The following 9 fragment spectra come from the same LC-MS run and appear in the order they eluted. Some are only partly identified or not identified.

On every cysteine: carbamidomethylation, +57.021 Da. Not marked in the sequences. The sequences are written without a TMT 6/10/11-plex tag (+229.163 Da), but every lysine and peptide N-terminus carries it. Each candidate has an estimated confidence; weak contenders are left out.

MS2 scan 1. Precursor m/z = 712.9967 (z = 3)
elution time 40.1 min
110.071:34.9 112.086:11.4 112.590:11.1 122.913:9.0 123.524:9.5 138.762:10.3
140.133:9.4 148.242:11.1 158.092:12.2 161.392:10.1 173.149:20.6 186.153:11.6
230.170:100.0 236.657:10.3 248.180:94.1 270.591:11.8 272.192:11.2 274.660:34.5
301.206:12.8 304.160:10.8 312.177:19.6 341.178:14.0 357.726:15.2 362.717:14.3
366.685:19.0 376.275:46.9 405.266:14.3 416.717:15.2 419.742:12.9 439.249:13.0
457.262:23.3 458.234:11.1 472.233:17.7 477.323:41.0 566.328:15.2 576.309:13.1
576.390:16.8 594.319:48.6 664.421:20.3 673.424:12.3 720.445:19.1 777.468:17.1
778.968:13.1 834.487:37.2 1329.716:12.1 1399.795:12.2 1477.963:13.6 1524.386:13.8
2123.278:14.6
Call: ASS(+79.97)HSS(+79.97)QTQGGGSVTK
Confidence: very low
Lower-ranked matches: ASS(+79.97)HSSQT(+79.97)QGGGSVTK - very low; ASSHS(+79.97)S(+79.97)QTQGGGSVTK - very low; AS(+79.97)SHSS(+79.97)QTQGGGSVTK - very low
Too few site-determining ions to place the modification firmly.
Peak annotations (best match): imm H (110.071), whole tag (230.170), b(1) (301.206), b(5)-H3PO4^2 (341.178), y(1) (376.275), b(3)-H3PO4 (457.262), y(2) (477.323), y(3) (576.390), b(4)-H3PO4 (594.319), y(5) (720.445), y(6) (777.468), y(7) (834.487)

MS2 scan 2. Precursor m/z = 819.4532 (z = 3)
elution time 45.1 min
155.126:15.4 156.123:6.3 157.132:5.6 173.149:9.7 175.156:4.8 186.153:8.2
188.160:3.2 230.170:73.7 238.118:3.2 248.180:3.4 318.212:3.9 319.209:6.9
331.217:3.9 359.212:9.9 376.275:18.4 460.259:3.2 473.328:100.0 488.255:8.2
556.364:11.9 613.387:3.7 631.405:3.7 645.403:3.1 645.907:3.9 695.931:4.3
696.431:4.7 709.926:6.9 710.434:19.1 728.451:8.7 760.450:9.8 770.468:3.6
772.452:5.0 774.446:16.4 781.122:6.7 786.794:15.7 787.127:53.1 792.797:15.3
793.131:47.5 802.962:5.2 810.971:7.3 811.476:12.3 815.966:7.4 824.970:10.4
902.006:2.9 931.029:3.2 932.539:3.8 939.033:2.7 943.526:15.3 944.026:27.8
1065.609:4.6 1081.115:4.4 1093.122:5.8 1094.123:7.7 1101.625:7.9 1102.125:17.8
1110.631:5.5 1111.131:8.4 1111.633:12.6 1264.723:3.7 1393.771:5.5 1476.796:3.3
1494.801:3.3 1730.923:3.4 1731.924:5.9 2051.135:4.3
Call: EESKKEETPGT(+79.97)PK
Confidence: high
Lower-ranked matches: EESKKEET(+79.97)PGTPK - very low
Too few site-determining ions to place the modification firmly.
Mods: phosphorylation on T11
Calculated mass: 2455.3383 Da
Precursor error: -0.2 ppm
Peak annotations (best match): whole tag (230.170), a(1) (331.217), b(1) (359.212), y(1) (376.275), a(2) (460.259), y(2) (473.328), b(2) (488.255), y(3)-H3PO4 (556.364), y(4)-H3PO4 (613.387), b(5)^2 (645.403), b(5)^2 M+1 (645.907), b(6)^2 (709.926), y(5)-H3PO4 (710.434), b(7)^2 (774.446), prec-H3PO4^3 (786.794), b(8)-H2O^2 (815.966), b(8)^2 (824.970), b(10)^2 (902.006), b(4) (932.539), b(11)-H3PO4^2 (943.526), b(11)-H3PO4^2 M+1 (944.026)

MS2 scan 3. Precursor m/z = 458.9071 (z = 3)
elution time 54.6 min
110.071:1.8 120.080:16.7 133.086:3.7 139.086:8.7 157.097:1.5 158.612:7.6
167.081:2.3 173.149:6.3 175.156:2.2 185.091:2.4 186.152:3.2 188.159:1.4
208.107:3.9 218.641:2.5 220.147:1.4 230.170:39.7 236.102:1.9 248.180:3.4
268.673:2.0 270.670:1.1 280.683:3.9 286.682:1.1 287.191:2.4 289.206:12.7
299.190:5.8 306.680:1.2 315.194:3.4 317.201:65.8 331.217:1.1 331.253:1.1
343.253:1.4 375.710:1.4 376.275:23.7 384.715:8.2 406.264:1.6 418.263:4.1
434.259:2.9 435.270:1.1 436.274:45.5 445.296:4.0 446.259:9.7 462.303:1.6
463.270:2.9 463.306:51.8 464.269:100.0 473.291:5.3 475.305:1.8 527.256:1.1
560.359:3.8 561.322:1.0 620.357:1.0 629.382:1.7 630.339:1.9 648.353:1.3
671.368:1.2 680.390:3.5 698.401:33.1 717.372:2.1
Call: SFPSS(+79.97)PSK
Confidence: very high
Mods: phosphorylation on S5
Calculated mass: 1373.6998 Da
Precursor error: -0.2 ppm
Peak annotations: imm F (120.080), PS-CO internal (157.097), PS-H2O internal (167.081), PS internal (185.091), whole tag (230.170), y(3)^2 (280.683), a(1) (289.206), y(4)-H3PO4^2 (315.194), b(1) (317.201), y(1) (376.275), a(2) (436.274), y(2)-H2O (445.296), b(2)-H2O (446.259), y(2) (463.306), b(2) (464.269), y(3) (560.359), b(3) (561.322), a(4) (620.357), y(4)-H3PO4 (629.382), b(4)-H2O (630.339), b(4) (648.353), b(5)-H3PO4 (717.372)

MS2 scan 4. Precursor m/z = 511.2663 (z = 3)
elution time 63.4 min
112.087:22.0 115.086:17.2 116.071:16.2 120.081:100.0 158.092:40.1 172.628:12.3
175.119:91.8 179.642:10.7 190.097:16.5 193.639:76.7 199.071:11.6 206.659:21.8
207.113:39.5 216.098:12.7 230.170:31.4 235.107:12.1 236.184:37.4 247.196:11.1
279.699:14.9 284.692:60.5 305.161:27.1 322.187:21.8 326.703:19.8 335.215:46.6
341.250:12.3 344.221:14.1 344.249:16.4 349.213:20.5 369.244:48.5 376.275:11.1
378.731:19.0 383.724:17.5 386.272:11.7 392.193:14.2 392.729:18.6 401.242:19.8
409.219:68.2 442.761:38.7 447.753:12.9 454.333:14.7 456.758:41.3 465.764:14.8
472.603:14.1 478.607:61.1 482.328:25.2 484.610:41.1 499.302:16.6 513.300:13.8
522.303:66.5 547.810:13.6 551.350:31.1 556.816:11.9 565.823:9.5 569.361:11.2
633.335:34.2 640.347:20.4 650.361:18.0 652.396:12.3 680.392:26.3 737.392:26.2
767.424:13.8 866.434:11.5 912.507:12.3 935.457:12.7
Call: RLS(+79.97)ESQLSFR
Confidence: very high
Mods: phosphorylation on S3
Calculated mass: 1530.7758 Da
Precursor error: +0.8 ppm
Peak annotations: imm R-NH3 (112.087), imm F (120.081), y(1)-NH3 (158.092), y(1) (175.119), b(1)^2 (193.639), SF-CO internal (207.113), SQ internal (216.098), whole tag (230.170), SF internal (235.107), b(3)-H3PO4^2 (284.692), y(2)-NH3 (305.161), y(2) (322.187), b(4)-H3PO4^2 (349.213), b(1) (386.272), y(3)-NH3 (392.193), b(5)-H3PO4^2 (392.729), y(3) (409.219), b(6)-H3PO4^2 (456.758), prec-H3PO4^3 (478.607), b(2)-NH3 (482.328), b(7)-H3PO4^2 (513.300), y(4) (522.303), b(8)-H3PO4^2 (556.816), y(5)-NH3 (633.335), y(5) (650.361), y(6) (737.392), y(7) (866.434), b(6)-H3PO4 (912.507), y(8)-H3PO4 (935.457)

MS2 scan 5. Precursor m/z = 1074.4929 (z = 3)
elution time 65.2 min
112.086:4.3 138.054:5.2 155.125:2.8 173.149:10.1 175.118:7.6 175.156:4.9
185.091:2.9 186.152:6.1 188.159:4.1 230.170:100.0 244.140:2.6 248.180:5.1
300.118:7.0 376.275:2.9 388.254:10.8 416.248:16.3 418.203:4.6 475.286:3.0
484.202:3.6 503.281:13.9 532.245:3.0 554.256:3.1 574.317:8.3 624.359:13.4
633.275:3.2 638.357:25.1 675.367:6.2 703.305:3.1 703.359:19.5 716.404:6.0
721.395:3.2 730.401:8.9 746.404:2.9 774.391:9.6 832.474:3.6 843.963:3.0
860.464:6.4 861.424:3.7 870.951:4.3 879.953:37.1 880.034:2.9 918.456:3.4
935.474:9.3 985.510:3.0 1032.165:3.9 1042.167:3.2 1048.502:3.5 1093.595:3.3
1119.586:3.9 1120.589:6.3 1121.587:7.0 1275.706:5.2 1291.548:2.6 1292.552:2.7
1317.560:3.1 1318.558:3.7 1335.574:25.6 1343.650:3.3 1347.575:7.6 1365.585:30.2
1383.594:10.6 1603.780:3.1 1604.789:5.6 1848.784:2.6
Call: WSAEASGKPSPSDPGSGTATMMNSSS(+79.97)R
Confidence: moderate
Lower-ranked matches: WSAEASGKPSPSDPGSGTATMMNS(+79.97)SSR - very low; WSAEASGKPSPSDPGSGTATMMNSS(+79.97)SR - very low
Too few site-determining ions to place the modification firmly.
Peak annotations (best match): imm R-NH3 (112.086), y(1) (175.118), PS internal (185.091), whole tag (230.170), y(2)-H3PO4 (244.140), PSD internal (300.118), a(1) (388.254), b(1) (416.248), y(4)-H3PO4 (418.203), a(2) (475.286), PSPSD internal (484.202), b(2) (503.281), y(5)-H3PO4 (532.245), b(3) (574.317), b(8)^2 (638.357), a(4) (675.367), b(4) (703.359), b(10)-H2O^2 (721.395), b(10)^2 (730.401), a(5) (746.404), b(5) (774.391), b(6) (861.424), b(13)-H2O^2 (870.951), b(13)^2 (879.953), b(7) (918.456), b(8) (1275.706), y(14)-H3PO4 (1365.585), y(19)-H3PO4 (1848.784)

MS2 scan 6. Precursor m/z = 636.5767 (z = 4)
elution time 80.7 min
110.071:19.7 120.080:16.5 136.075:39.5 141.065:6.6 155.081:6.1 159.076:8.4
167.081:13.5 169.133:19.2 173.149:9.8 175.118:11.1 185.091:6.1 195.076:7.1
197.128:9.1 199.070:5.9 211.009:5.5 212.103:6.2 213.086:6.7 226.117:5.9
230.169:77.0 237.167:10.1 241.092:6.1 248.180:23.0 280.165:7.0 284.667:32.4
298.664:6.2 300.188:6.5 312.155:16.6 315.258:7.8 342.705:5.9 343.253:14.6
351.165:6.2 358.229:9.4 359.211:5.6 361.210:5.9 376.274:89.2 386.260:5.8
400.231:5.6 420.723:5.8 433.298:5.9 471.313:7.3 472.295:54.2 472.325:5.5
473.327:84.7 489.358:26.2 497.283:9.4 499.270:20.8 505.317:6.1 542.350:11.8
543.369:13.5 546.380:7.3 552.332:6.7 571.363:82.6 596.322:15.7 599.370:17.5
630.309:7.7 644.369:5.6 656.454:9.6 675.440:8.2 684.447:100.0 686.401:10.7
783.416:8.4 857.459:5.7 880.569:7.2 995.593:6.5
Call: IEVLPVDTGAGGYSGNSGS(+79.97)PK
Confidence: very high
Mods: phosphorylation on S19
Calculated mass: 2542.2722 Da
Precursor error: +2.2 ppm
Peak annotations: imm Y (136.075), TG-H2O internal (141.065), TG internal (159.076), PV-CO internal (169.133), PV internal (197.128), whole tag (230.169), y(2)^2 (237.167), y(4)-H3PO4^2 (300.188), y(3)-NH3^2 (312.155), a(1) (315.258), b(1) (343.253), y(1) (376.274), b(2) (472.295), y(2) (473.327), y(3)-H3PO4 (542.350), a(3) (543.369), b(3) (571.363), y(4)-H3PO4 (599.370), a(4) (656.454), b(4) (684.447), y(5)-H3PO4 (686.401), y(7)-H3PO4 (857.459), b(6) (880.569), b(7) (995.593)

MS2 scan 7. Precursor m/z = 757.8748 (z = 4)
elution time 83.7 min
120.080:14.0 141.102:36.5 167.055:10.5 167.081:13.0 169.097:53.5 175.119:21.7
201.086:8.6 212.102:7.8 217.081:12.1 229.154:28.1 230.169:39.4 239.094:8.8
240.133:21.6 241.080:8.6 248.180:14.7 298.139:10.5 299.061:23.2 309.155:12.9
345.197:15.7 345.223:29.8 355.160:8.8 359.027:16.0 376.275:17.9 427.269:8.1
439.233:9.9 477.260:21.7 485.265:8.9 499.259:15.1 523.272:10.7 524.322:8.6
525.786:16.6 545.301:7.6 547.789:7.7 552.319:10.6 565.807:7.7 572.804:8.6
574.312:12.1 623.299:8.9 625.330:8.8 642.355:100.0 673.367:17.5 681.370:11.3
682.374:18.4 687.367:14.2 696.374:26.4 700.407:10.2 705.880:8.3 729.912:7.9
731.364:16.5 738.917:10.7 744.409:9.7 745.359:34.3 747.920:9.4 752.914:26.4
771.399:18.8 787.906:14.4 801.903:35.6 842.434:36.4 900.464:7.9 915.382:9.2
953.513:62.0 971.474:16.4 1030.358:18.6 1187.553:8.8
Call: WQRPSS(+79.97)PPPFLPAASEEAEPAEGLR
Confidence: moderate
Lower-ranked matches: WQRPS(+79.97)SPPPFLPAASEEAEPAEGLR - very low
Too few site-determining ions to place the modification firmly.
Peak annotations (best match): imm F (120.080), PA-CO internal (141.102), PA internal (169.097), y(1) (175.119), EA internal (201.086), SE internal (217.081), whole tag (230.169), PAA internal (240.133), AEP internal (298.139), y(3) (345.223), PAEG internal (355.160), PPPF internal (439.233), b(6)-H3PO4^2 (477.260), b(7)-H3PO4^2 (525.786), y(5) (545.301), PPPFL internal (552.319), b(8)-H3PO4^2 (574.312), b(8)^2 (623.299), y(6)-NH3 (625.330), y(6) (642.355), b(10)-H3PO4^2 (696.374), b(3) (700.407), b(10)^2 (745.359), b(11)-H3PO4^2 (752.914), y(7) (771.399), b(11)^2 (801.903), y(8) (842.434), b(6)-H3PO4 (953.513), y(9) (971.474), y(11) (1187.553)

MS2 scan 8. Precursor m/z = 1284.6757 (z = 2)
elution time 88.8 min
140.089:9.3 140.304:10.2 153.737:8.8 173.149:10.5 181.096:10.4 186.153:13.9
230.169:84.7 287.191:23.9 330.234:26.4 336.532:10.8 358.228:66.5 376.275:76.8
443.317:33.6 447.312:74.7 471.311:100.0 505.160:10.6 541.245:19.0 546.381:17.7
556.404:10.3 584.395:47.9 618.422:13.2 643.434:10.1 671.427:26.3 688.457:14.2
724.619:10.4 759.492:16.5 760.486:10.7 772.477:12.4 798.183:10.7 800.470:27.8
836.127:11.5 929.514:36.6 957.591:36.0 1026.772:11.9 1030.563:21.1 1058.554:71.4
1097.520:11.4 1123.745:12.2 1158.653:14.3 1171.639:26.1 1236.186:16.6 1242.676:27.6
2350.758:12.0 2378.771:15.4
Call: GAILSEEELAAMS(+79.97)PTAAAVAK
Confidence: very high
Mods: phosphorylation on S13
Calculated mass: 2567.3324 Da
Precursor error: +1.7 ppm
Peak annotations: whole tag (230.169), b(1) (287.191), a(2) (330.234), b(2) (358.228), y(1) (376.275), a(3) (443.317), y(2) (447.312), b(3) (471.311), y(3) (546.381), a(4) (556.404), b(4) (584.395), a(5) (643.434), b(5) (671.427), y(5) (688.457), y(6) (759.492), a(6) (772.477), b(6) (800.470), b(7) (929.514), y(8) (957.591), a(8) (1030.563), b(8) (1058.554), b(9) (1171.639), b(10) (1242.676)

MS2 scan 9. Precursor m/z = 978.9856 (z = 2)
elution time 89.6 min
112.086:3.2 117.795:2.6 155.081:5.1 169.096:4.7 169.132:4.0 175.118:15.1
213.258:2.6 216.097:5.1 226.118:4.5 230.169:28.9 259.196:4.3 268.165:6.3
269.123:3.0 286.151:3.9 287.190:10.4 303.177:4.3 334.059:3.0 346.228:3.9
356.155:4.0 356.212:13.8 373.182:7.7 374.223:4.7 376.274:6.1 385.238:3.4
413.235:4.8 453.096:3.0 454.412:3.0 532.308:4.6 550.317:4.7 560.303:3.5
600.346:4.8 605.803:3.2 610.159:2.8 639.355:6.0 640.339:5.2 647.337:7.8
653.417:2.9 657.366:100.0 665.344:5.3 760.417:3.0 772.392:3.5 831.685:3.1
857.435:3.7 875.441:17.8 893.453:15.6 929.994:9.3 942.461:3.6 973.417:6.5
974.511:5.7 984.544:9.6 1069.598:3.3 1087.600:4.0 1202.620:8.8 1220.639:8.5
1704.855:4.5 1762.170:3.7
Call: GS(+79.97)GFSLDVIDGPISQR
Confidence: high
Lower-ranked matches: GSGFS(+79.97)LDVIDGPISQR - very low
Too few site-determining ions to place the modification firmly.
Mods: phosphorylation on S2
Calculated mass: 1955.9557 Da
Precursor error: +0.5 ppm
Peak annotations (best match): imm R-NH3 (112.086), GP internal (155.081), y(1) (175.118), SQ internal (216.097), whole tag (230.169), a(1) (259.196), GPI internal (268.165), y(2)-NH3 (286.151), b(1) (287.190), y(2) (303.177), b(2)-H3PO4 (356.212), y(3)-NH3 (373.182), b(3)-H3PO4 (413.235), b(4)-H3PO4 (560.303), y(5) (600.346), y(6)-H2O (639.355), y(6)-NH3 (640.339), b(5)-H3PO4 (647.337), y(6) (657.366), b(6)-H3PO4 (760.417), y(7) (772.392), b(7)-H3PO4 (875.441), prec-H3PO4^2 (929.994), b(7) (973.417), b(8)-H3PO4 (974.511), y(9) (984.544), b(9)-H3PO4 (1087.600), b(10)-H3PO4 (1202.620)

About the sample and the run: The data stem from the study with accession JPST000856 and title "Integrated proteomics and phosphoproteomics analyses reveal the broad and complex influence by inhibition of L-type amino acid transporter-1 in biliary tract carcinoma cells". Sample organism: Homo sapiens. The sample: strain: HuCCT1; material: biliary tract cancer cells; extract: IMAC phosphopeptide enrichment. The enzyme used for digestion was trypsin. Which instrument? Q Exactive.